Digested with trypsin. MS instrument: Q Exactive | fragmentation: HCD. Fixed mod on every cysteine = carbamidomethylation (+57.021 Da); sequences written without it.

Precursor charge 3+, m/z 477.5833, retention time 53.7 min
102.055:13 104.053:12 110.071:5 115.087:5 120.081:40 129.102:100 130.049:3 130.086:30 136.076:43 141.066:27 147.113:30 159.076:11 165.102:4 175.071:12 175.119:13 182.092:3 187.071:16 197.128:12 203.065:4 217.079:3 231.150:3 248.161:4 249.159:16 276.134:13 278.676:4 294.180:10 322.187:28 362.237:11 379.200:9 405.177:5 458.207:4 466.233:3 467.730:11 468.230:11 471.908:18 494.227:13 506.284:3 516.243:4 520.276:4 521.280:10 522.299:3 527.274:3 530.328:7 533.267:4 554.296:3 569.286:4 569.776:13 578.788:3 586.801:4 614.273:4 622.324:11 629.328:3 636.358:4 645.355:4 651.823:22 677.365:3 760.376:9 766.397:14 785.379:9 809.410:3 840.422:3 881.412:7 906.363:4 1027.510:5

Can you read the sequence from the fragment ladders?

With m/z 477.5833 and charge 3+, the precursor has a neutral mass of 1429.728 Da.

y series | from C-terminus | start H2O + H+ (19.018):
y1 147.113: +128.095 = K
y2 248.161: +101.048 = T
y3 379.200: +131.039 = M
y4 494.227: +115.027 = D
y5 622.324: +128.097 = K
y6 785.379: +163.055 = Y
y8 1027.510: +242.131 = maybe E + L/I, or K + N; order not shown
Delta (MH+ - last y): 403.23 = a stretch that the mass alone does not identify

In the b series, reading runs from the N-terminus and begins at a proton (1.007):
b? 533.267: +532.260 = a stretch that the mass alone does not identify
b? 809.410: +276.143 = maybe L/I + Y; order not shown

From b 533.267, y 1027.510 and the neutral mass: 129.03 = E
From b 533.267, y 785.379 and the neutral mass: 113.10 = L/I

What the steps support is <403.23>ELYKDMTK; they leave the rest open. L stands for leucine or isoleucine, which have the same mass.

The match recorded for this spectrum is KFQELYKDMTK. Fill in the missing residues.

- KFQ: calculated 403.222, observed 403.23
Total: 1429.728 Da calculated, 1429.728 Da from the precursor.

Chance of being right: 0.99
Labelled peaks: 147.113 y1, 248.161 y2, 379.200 y3, 494.227 y4, 622.324 y5, 785.379 y6, 1027.510 y8, 651.823 y10++, 533.267 b4, 809.410 b6, 129.102 y1-H2O, 130.086 y1-NH3, 569.286 y9-H2O++, 569.776 y9-NH3++, 516.243 b4-NH3, 629.328 b5-NH3, 471.908 p-NH3+++, 405.177 internal-FQE, 520.276 internal-LYKD, 102.055 imm E, 104.053 imm M, 120.081 imm F, 136.076 imm Y